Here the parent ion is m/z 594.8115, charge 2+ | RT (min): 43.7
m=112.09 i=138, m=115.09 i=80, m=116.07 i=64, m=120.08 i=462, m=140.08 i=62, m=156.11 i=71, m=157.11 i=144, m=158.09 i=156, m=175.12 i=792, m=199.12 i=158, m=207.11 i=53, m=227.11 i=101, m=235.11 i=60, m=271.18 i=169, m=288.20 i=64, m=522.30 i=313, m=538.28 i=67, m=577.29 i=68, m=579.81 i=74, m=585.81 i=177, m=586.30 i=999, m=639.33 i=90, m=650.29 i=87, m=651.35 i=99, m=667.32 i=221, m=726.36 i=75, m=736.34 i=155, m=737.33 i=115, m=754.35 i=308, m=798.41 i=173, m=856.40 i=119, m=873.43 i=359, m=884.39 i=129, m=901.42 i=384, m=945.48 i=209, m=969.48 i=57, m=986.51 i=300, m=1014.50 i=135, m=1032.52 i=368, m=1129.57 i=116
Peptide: RSFFESFIR
Confidence: 99%
Mods: none; Precursor error: -0.2 ppm; Share of listed intensity explained: 89%; Precursor neutral mass: 1187.608 Da; Stretches of unproven order: none
Matched peaks: 586.30 (precursor-17^2+), 175.12 (y1), 120.08 (imm. F), 901.42 (b7), 1032.52 (y8), 873.43 (a7), 522.30 (y4), 754.35 (b6), 986.51 (a8), 667.32 (b5), 945.48 (y7), 585.81 (precursor-18^2+), 798.41 (y6), 271.18 (y2-17), 158.09 (y1-17), 736.34 (b6-18), 157.11 (y1-18), 112.09 (imm. R-17), 1014.50 (b8), 884.39 (b7-17), 737.33 (b6-17), 227.11 (b2-17), 651.35 (y5), 639.33 (a5), 650.29 (b5-17), 726.36 (a6), 538.28 (b4), 288.20 (y2), 235.11 (int(SF)), 207.11 (int(SF-28))

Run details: Method used for fragmentation: HCD. Sample: chemically synthesised peptides.